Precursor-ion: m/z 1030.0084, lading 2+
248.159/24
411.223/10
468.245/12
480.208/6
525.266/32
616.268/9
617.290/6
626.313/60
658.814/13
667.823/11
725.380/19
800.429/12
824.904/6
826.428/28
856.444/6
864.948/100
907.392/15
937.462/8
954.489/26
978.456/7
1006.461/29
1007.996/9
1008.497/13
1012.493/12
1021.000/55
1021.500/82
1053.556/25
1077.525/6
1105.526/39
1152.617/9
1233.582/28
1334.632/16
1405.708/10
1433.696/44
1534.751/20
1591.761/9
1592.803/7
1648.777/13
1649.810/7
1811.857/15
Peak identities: {"y2": 248.159, "y3": 411.223, "y4": 468.245, "y5": 525.266, "b6": 616.268, "b11(2+)": 617.290, "y6": 626.313, "b12-H2O(2+)": 658.814, "b12(2+)": 667.823, "y7": 725.380, "y14(2+)": 800.429, "b16(2+)": 824.904, "y8": 826.428, "y15-NH3(2+)": 856.444, "y15(2+)": 864.948, "b8": 907.392, "y9-NH3": 937.462, "y9": 954.489, "a9": 978.456, "b9": 1006.461, "precursor-H2O(2+)": 1021.000, "precursor-NH3(2+)": 1021.500, "y10": 1053.556, "a10": 1077.525, "b10": 1105.526, "y11": 1152.617, "b11": 1233.582, "b12": 1334.632, "a13": 1405.708, "b13": 1433.696, "b14": 1534.751, "b15": 1591.761, "b16": 1648.777, "b17": 1811.857}
Assignment: AGSDERYQVVQTVTGGYTK 0.99
Elemental formula: C88H139N25O32
Precursor mass error: +0.2 ppm
Share of listed intensity explained: 94%
Bond coverage: 13 of 18
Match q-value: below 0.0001
Organism: Enterocloster citroniae
Order taken from the database: A1-D4, Y7-Q8, T18-K19

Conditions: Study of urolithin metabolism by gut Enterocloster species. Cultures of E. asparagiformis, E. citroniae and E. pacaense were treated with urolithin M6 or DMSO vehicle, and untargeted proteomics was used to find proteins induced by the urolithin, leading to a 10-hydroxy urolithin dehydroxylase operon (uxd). Sample conditions: material: cell lysate; treatment: vehicle (DMSO); time: 4 h. Digestion of the proteins employed trypsin. Instrument: Orbitrap Fusion.